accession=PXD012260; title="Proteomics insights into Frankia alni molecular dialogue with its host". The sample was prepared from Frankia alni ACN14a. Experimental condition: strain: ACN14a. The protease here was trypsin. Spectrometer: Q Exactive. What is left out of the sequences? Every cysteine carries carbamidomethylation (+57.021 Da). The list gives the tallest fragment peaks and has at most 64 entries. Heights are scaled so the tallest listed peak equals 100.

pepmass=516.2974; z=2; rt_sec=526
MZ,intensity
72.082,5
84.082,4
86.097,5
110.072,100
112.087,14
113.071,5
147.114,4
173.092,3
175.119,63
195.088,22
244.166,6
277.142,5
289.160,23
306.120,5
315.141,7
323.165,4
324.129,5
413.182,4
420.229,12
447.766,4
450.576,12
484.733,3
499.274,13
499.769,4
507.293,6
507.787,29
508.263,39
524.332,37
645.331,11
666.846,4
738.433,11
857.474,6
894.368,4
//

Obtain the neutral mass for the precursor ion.
Take the m/z, subtract 1.00728, multiply what remains by 2, and you get 1030.580 Da.

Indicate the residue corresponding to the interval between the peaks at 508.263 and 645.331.
The difference is 137.068, which corresponds to histidine (H), residue mass 137.059.

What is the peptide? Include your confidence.
HRVDHVLR - 0.99

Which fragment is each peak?
72.082 Imm-V
86.097 Imm-L/I
110.072 Imm-H
112.087 Imm-R-NH3
175.119 y1
277.142 b2-NH3
323.165 b5(2+)
447.766 y7(2+)
507.293 precursor-H2O(2+)
507.787 precursor-NH3(2+)
508.263 b4
524.332 y4
645.331 b5
738.433 y6
857.474 b7

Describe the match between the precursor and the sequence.
Calculated m/z 516.2965 implies an error of +1.7 ppm.

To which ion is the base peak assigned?
Identity of m/z 110.072: Imm-H - the immonium ion of histidine.